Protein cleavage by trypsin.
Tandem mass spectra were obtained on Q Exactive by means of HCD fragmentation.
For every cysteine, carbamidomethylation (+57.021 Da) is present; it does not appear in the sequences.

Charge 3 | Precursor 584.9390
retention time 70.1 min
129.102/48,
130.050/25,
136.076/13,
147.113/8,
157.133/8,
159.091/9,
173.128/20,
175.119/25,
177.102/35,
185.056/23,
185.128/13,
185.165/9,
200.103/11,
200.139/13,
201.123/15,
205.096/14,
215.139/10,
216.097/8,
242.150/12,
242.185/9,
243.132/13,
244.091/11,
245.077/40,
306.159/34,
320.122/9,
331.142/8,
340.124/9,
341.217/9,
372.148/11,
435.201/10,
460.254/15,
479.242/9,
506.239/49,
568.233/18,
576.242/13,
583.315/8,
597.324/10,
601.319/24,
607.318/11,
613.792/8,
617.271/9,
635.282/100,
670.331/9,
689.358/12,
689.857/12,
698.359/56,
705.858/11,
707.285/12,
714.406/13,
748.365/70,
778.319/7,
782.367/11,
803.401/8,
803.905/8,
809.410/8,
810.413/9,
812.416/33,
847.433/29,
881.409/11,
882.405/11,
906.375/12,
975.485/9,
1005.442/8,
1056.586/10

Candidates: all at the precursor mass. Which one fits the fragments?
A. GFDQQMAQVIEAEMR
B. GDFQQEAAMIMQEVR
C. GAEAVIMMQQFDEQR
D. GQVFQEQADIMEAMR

Selected: A, GFDQQMAQVIEAEMR. Matched b and y ions by option: 15 for A, 3 for B, 2 for C and 3 for D.

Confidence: 0.99
Annotated peaks: y1 at 175.119, y2 at 306.159, y3 at 435.201, y4 at 506.239, y5 at 635.282, y6 at 748.365, y7 at 847.433, y8 at 975.485, b2 at 205.096, b3 at 320.122, b5 at 576.242, b6 at 707.285, b7 at 778.319, b8 at 906.375, b9 at 1005.442, y5-H2O at 617.271, y8-H2O 2+ at 479.242, a2 at 177.102, AQ internal at 200.103, IE-CO internal at 215.139, DQ-CO internal at 216.097, IE internal at 243.132, DQ internal at 244.091, QMA internal at 331.142, QVI internal at 341.217